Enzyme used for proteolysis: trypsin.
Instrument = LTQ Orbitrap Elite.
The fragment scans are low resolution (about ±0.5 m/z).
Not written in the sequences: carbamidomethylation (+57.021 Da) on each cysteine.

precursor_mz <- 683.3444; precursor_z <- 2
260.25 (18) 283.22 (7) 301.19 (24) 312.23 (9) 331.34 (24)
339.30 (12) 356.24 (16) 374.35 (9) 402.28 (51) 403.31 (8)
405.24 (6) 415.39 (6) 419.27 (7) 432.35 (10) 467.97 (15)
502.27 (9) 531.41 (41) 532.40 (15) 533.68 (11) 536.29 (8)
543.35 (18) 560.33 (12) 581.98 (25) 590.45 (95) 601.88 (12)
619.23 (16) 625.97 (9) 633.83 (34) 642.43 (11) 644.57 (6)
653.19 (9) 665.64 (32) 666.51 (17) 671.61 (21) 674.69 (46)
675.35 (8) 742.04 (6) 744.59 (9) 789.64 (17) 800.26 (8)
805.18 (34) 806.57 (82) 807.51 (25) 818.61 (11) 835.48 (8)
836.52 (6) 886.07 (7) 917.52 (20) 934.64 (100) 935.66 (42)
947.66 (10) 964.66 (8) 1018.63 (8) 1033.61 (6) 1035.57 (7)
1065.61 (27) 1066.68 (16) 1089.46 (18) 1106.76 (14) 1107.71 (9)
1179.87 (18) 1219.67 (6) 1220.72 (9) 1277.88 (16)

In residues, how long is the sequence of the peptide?
Residue count: 12.

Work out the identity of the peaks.
y2+ = 260.25 | b3-H2O+ = 283.22 | b3+ = 301.19 | y3+ = 331.34 | y4+ = 402.28 | y4+ M+1 = 403.31 | b4-NH3+ = 415.39 | b4+ = 432.35 | y8++ = 467.97 | y5+ = 531.41 | y5+ M+1 = 532.40 | b5-NH3+ = 543.35 | b5+ = 560.33 | y10++ = 590.45 | y11++ = 633.83 | parent-H2O++ = 674.69 | y7+ = 806.57 | y7+ M+1 = 807.51 | b7+ = 835.48 | y8-NH3+ = 917.52 | y8+ = 934.64 | y8+ M+1 = 935.66 | b8+ = 964.66 | b9+ = 1035.57 | y9+ = 1065.61 | y9+ M+1 = 1066.68 | b10-NH3+ = 1089.46 | b11+ = 1219.67

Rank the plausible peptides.
- VSNMQQFEAALK: 0.99

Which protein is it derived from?
Uncharacterized protein (Tb07.13M20.300, Q57YB5), residues 200 to 211.

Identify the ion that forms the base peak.
What appears at m/z 934.64 is y8+, namely the last 8 residues (QQFEAALK), charge 1+.

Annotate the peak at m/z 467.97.
The peak at m/z 467.97 belongs to y8++, i.e. the last 8 residues (QQFEAALK), charge 2+.